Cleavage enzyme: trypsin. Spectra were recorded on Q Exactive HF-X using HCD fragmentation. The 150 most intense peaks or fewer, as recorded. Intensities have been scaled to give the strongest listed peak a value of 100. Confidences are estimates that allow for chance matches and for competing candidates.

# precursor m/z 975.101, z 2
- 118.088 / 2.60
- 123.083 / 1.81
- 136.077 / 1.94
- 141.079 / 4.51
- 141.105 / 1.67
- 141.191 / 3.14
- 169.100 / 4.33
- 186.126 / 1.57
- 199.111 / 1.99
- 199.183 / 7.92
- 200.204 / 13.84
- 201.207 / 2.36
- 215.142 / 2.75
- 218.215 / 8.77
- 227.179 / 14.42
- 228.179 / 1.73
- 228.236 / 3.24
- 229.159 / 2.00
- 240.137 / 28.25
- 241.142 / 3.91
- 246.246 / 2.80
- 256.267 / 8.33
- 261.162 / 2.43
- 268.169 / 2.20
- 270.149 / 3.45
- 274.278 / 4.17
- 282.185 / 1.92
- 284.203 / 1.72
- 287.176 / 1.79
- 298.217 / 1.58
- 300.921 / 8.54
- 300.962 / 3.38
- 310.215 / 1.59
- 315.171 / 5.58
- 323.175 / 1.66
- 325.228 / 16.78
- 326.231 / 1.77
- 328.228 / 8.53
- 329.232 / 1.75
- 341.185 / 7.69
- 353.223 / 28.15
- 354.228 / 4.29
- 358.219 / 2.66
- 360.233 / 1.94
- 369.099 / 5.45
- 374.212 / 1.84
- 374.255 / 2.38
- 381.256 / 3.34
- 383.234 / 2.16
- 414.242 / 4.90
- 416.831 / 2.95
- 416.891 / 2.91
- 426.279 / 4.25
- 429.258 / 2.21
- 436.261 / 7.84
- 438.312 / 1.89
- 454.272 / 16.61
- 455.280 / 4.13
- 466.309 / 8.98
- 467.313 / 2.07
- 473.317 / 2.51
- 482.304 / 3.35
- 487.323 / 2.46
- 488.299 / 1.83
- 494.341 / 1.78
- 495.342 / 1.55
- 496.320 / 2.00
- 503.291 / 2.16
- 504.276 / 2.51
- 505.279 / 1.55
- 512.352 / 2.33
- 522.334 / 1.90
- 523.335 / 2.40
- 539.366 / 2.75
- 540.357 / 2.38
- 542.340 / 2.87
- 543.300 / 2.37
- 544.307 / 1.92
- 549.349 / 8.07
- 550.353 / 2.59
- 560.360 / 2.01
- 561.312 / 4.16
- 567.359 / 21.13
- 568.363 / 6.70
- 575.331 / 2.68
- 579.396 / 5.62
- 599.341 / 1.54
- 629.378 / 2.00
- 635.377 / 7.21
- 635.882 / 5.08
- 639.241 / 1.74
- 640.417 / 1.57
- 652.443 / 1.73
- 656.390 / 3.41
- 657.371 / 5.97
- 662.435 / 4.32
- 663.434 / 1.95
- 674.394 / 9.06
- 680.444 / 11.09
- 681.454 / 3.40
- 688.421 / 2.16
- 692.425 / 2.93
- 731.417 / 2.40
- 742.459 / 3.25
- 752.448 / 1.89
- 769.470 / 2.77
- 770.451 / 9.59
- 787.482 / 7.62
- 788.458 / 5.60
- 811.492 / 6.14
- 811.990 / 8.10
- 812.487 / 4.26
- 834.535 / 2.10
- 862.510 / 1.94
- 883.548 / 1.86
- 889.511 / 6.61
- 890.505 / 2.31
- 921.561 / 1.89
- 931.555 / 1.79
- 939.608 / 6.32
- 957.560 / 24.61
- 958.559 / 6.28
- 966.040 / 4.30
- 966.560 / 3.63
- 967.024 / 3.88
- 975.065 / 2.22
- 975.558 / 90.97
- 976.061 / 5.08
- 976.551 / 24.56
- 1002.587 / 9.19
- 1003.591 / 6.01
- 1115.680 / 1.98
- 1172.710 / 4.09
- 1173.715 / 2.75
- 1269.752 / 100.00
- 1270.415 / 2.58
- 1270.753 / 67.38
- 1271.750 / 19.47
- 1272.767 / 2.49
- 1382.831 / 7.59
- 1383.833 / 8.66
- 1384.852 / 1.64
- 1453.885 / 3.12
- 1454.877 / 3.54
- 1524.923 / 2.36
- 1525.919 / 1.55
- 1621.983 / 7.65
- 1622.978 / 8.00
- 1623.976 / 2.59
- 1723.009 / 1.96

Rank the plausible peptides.
1. IITPAALPGILTGMILAAGR | 0.99

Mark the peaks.
1269.752	y13
1270.753	y13 13C
240.137	internal-PAA
353.223	internal-PAAL
567.359	b6
1271.750	y13 13C2
227.179	b2
680.444	b7
1002.587	y10
1383.833	y14 13C
328.228	b3
811.990	y17++ 13C
549.349	b6-H2O
1622.978	y17 13C
199.183	a2
341.185	internal-TPAA
1621.983	y17
1382.831	y14
635.377	y13++
568.363	b6 13C
889.511	y9
811.492	y17++
1003.591	y10 13C
788.458	y8
635.882	y13++ 13C
662.435	b7-H2O
354.228	internal-PAAL 13C
812.487	y17++ 13C2
1172.710	y12
241.142	internal-PAA 13C
1454.877	y15 13C
270.149	internal-TPA
681.454	b7 13C
482.304	internal-PGILT
381.256	internal-LPGI
1453.885	y15
1173.715	y12 13C
539.366	a6
358.219	internal-MIL
550.353	b6-H2O 13C
1623.976	y17 13C2
1524.923	y16
429.258	internal-MILA
268.169	internal-LPG
383.234	internal-ITPA
834.535	b9
496.320	b5
1115.680	y11
1723.009	y18
663.434	b7-H2O 13C
282.185	internal-ALP
329.232	b3 13C
284.203	internal-GIL
310.215	b3-H2O
298.217	internal-ILA
1525.919	y16 13C